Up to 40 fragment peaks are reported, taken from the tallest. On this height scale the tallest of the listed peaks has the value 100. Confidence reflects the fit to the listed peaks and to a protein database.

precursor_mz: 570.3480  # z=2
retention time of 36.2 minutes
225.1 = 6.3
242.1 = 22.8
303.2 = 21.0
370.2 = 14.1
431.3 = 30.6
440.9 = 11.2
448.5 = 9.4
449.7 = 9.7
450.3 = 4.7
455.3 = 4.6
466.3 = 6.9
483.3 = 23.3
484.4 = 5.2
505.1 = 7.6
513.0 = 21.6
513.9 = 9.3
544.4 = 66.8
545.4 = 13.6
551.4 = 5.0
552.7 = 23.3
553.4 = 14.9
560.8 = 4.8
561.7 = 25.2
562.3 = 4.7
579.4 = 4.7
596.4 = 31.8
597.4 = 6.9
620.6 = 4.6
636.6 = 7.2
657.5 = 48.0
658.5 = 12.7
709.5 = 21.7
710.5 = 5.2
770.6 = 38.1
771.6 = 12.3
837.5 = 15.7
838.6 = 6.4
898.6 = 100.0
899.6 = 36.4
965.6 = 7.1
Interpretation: LQQLIIQGAR [99%]
Modified residues: none
Formula: C50H90N16O14
Error: -0.7 ppm
Matched intensity: 82%
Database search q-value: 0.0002
Precursor neutral mass: 1138.681 Da
Order not shown by the fragments: L1-Q2, G8-A9
Annotation:
225.1 = 6.3 b2-17
242.1 = 22.8 b2
303.2 = 21.0 y3
370.2 = 14.1 b3
431.3 = 30.6 y4
440.9 = 11.2 none
448.5 = 9.4 none
449.7 = 9.7 y8^2
450.3 = 4.7 none
455.3 = 4.6 a4
466.3 = 6.9 b4-17
483.3 = 23.3 b4
484.4 = 5.2 b4 13C
505.1 = 7.6 none
513.0 = 21.6 none
513.9 = 9.3 none
544.4 = 66.8 y5
545.4 = 13.6 y5 13C
551.4 = 5.0 none
552.7 = 23.3 none
553.4 = 14.9 none
560.8 = 4.8 none
561.7 = 25.2 prec-18^2
562.3 = 4.7 none
579.4 = 4.7 b5-17
596.4 = 31.8 b5
597.4 = 6.9 b5 13C
620.6 = 4.6 none
636.6 = 7.2 none
657.5 = 48.0 y6
658.5 = 12.7 y6 13C
709.5 = 21.7 b6
710.5 = 5.2 b6 13C
770.6 = 38.1 y7
771.6 = 12.3 y7 13C
837.5 = 15.7 b7
838.6 = 6.4 b7 13C
898.6 = 100.0 y8
899.6 = 36.4 y8 13C
965.6 = 7.1 b9

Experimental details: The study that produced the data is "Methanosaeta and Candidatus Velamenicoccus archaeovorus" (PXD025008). Sample details: run type: fraction series; organism: Methanosaeta and Candidatus Velamenicoccus archaeovorus (enrichment culture); material: cells; medium: methanogenic medium with limonene as carbon source; extract: 10 000 S pellet (10kS cells); fraction: gel slice 01. The peptides come from proteins digested with trypsin. Instrument: LTQ Orbitrap Velos; fragmentation: CID. Fragments were measured at unit resolution, so match them within 0.5 m/z.